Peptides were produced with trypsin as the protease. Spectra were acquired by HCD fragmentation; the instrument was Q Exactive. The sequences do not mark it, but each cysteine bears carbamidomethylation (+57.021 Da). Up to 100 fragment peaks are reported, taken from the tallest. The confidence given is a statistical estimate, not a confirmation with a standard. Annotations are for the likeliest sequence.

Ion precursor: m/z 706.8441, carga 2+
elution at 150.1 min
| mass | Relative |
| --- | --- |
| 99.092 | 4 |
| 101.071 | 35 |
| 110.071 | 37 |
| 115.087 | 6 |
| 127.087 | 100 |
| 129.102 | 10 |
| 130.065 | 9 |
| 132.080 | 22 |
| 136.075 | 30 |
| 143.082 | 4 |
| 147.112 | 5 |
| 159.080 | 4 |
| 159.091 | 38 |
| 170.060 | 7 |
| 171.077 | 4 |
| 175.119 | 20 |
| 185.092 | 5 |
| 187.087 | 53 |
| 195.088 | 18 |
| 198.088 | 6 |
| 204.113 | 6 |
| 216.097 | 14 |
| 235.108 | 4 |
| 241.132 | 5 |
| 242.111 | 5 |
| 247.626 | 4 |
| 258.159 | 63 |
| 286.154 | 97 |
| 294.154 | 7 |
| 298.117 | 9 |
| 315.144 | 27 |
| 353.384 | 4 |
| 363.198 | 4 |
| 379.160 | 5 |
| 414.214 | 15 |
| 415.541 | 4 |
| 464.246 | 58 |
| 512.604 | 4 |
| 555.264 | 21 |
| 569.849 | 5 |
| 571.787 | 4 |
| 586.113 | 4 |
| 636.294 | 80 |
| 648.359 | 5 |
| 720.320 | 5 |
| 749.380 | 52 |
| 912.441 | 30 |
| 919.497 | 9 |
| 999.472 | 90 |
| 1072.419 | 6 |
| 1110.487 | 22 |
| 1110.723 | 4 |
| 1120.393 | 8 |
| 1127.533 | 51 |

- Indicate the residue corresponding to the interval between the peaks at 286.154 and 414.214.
  Difference 128.060, in line with glutamine (Q) (residue mass 128.059).

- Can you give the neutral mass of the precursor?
  Take the m/z, subtract 1.00728, multiply what remains by 2, and you get 1411.674 Da.

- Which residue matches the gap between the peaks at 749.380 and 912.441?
  The residue matching the gap of 163.061 is tyrosine (Y), residue mass 163.063.

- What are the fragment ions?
  101.071,imm. Q
136.075,imm. Y
159.091,imm. W
175.119,y1+
198.088,int QS-H2O
216.097,int QS
258.159,a2+
286.154,b2+
315.144,int WQ
363.198,y3+
379.160,int QSY
414.214,b3+
464.246,y4+
555.264,y10-H2O++
636.294,y6+
749.380,y7+
912.441,y8+
999.472,y9+
1127.533,y10+

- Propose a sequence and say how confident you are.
  VWQSYIGDTSTR, probability 99%